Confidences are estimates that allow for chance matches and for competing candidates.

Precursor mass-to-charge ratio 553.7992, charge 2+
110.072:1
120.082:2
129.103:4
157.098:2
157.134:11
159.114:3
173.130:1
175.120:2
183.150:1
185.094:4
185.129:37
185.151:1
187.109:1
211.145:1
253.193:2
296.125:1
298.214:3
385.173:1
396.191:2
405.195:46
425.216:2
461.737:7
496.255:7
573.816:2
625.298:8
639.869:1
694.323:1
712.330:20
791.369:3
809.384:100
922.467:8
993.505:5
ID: LALPSEASYR
Probability: 99%
Lower-ranked matches: n/a
Modifications: none
Calculated mass: 1105.5768 Da
Mass error: +6.4 ppm
Explained intensity: 93%
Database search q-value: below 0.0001
Labelled peaks:
m/z 809.384: y7
m/z 405.195: y7^2
m/z 185.129: b2
m/z 712.330: y6
m/z 157.134: a2
m/z 922.467: y8
m/z 625.298: y5
m/z 496.255: y4
m/z 461.737: y8^2
m/z 993.505: y9
m/z 185.094: int(PS)
m/z 298.214: b3
m/z 791.369: y7-18
m/z 175.120: y1
m/z 425.216: y3
m/z 157.098: int(PS-28)
m/z 396.191: y7-18^2
m/z 211.145: int(LP)
m/z 694.323: y6-18
m/z 183.150: int(LP-28)
m/z 385.173: int(PSEA)

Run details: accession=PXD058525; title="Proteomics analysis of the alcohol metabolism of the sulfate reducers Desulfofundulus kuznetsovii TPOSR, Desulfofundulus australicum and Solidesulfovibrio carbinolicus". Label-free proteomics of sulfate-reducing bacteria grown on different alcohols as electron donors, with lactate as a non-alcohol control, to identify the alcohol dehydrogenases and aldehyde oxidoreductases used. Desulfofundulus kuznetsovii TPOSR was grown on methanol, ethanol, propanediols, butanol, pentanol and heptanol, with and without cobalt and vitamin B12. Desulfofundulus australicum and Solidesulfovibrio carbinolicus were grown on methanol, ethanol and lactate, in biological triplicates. Sample conditions: material: cells; genotype: wild type; treatment: electron donor: ethanol; dose: 20 mM; medium: sulfate basal medium with cobalt and vitamin B12; time: mid-exponential phase. The peptides result from digestion with trypsin. Mass spectrometer: Orbitrap Exploris 480. Fragmentation method: HCD.